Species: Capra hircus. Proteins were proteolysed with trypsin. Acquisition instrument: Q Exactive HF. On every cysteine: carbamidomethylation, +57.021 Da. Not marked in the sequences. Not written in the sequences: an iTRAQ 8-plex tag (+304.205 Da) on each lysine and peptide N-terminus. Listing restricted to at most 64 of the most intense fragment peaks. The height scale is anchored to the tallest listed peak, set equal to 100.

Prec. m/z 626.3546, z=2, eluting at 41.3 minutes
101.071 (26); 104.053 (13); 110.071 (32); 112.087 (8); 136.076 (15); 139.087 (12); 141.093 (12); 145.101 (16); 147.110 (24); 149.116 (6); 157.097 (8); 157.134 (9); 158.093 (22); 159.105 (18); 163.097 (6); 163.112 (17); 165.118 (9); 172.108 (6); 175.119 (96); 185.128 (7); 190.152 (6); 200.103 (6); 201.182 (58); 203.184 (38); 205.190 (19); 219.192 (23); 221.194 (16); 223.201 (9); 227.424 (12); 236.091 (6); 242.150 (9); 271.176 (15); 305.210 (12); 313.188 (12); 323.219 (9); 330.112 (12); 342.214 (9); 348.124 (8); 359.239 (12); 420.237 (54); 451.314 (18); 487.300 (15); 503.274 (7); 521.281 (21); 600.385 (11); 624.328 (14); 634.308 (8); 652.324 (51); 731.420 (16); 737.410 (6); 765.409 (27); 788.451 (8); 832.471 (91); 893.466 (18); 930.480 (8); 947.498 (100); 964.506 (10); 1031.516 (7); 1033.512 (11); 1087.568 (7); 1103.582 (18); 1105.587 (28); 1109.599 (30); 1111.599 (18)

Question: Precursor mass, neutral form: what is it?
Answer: Neutral mass = 2 × (m/z − 1.00728) = 1250.695 Da.

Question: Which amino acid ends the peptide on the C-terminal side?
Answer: R, arginine.

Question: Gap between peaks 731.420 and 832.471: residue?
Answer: The residue mass of threonine (T) is 101.048, which matches the gap of 101.051.

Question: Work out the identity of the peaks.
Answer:
y1	175.119
y3	359.239
y4	487.300
y5	600.385
y6	731.420
y7	832.471
b1	420.237
b2	521.281
b3	652.324
b4	765.409
b5	893.466
b6	964.506
y1-NH3	158.093
y2-NH3	271.176
y3-NH3	342.214
b2-H2O	503.274
b3-H2O	634.308
a3	624.328
a4	737.410
internal AL-CO	157.134
internal QA-CO	172.108
internal AL	185.128
internal QA	200.103
internal LQ	242.150
internal LQA	313.188
Q immonium	101.071
M immonium	104.053
R-NH3 immonium	112.087
whole tag	305.210

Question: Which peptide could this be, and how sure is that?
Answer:
#1 DTMLQALR - firm

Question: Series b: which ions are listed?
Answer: b1, b2, b3, b4, b5 and b6.

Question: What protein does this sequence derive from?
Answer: Ribosomal protein lateral stalk subunit P0 (RPLP0, A0A8C2RLL1), residues 2402 to 2409 (not unique: other genes encoding it, 1).